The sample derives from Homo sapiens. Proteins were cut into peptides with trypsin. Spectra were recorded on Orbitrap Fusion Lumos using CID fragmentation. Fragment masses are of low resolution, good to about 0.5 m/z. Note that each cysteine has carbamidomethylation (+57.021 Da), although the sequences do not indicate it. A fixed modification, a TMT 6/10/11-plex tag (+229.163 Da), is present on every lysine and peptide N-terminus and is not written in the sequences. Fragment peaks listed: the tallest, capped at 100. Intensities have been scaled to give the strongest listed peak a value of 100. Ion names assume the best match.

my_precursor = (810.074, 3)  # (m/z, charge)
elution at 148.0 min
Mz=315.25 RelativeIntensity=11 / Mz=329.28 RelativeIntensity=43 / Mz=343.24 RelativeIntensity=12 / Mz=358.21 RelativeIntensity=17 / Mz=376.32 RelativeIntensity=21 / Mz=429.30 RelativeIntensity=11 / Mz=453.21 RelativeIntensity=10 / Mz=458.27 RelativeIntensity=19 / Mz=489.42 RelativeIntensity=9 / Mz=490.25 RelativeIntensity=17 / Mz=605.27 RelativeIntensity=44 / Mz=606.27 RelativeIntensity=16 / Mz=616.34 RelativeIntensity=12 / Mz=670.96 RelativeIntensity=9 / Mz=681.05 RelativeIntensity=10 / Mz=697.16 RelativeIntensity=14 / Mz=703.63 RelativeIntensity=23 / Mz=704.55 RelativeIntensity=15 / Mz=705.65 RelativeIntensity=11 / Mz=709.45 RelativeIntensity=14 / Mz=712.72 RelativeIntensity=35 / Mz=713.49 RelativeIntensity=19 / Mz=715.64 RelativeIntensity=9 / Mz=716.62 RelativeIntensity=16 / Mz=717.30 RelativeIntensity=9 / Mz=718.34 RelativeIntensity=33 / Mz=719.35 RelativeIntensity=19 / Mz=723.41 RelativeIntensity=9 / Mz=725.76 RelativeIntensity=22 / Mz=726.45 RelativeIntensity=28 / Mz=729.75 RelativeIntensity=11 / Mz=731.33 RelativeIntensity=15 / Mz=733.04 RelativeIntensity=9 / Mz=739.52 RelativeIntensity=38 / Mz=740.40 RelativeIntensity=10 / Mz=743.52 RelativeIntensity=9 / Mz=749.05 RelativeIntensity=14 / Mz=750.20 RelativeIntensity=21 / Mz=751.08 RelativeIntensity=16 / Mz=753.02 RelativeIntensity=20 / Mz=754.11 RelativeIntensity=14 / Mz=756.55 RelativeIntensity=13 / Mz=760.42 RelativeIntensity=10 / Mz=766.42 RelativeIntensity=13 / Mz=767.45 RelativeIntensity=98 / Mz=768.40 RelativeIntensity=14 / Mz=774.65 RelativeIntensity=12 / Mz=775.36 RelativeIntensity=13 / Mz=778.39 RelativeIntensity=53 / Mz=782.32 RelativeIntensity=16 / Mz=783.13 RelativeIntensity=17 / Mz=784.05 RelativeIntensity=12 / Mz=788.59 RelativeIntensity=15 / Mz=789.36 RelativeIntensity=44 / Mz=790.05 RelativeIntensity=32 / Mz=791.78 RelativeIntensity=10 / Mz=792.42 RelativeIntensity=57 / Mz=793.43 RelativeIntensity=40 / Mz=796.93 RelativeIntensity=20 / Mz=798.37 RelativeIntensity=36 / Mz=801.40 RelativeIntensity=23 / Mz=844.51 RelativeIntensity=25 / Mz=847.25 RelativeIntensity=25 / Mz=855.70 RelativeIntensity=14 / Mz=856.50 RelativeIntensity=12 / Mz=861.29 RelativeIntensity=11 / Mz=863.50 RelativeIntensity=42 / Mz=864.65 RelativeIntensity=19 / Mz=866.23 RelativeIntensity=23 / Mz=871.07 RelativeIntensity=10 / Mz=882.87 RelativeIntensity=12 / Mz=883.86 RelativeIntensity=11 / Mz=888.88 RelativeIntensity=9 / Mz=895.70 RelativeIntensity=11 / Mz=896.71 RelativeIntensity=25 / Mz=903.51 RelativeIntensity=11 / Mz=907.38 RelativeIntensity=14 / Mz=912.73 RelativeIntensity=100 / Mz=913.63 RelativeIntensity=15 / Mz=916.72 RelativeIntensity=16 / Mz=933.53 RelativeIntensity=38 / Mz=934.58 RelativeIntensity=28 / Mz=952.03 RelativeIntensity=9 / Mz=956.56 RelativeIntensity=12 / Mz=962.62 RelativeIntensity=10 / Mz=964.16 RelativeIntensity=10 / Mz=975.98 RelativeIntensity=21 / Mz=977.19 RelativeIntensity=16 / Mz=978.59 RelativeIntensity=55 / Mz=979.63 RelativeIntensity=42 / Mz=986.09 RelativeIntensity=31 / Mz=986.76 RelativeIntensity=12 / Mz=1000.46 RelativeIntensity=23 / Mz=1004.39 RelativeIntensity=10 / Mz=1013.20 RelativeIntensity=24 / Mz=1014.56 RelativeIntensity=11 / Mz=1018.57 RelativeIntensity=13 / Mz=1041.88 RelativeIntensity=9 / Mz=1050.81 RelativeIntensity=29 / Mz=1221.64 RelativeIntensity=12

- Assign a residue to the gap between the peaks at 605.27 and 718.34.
  The peaks are 113.07 apart, matching leucine or isoleucine (L/I) with residue mass 113.08.

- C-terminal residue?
  Arginine (R)

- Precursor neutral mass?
  2427.200 Da [(m/z − 1.00728) × 3].

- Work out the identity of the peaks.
  329.28 y_3 +PGR, 458.27 y_4 +E, 605.27 y_5 +M[+15.9949], 718.34 y_6 +L, 933.53 y_8 +SQ, 725.76 y_13^2, 343.24 b_1 +L, 490.25 b_2 +F, 863.50 b_5 +PYL, 978.59 b_6 +D, 712.72 b_10^2, 912.73 b_14^2, 986.09 b_15^2 +M[+15.9949], 1050.81 b_16^2 +E, 739.52 b_11-H2O^2, 315.25 a_1, 606.27 y_5 iso1, 719.35 y_6 iso1, 864.65 b_5 iso1, 934.58 y_8 iso1, 979.63 b_6 iso1

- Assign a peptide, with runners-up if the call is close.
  {"LFPYLDPFDSASQLM[+15.9949]EPGR": "confident"}

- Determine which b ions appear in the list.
  b1, b2, b5, b6, b10, b14, b15 and b16.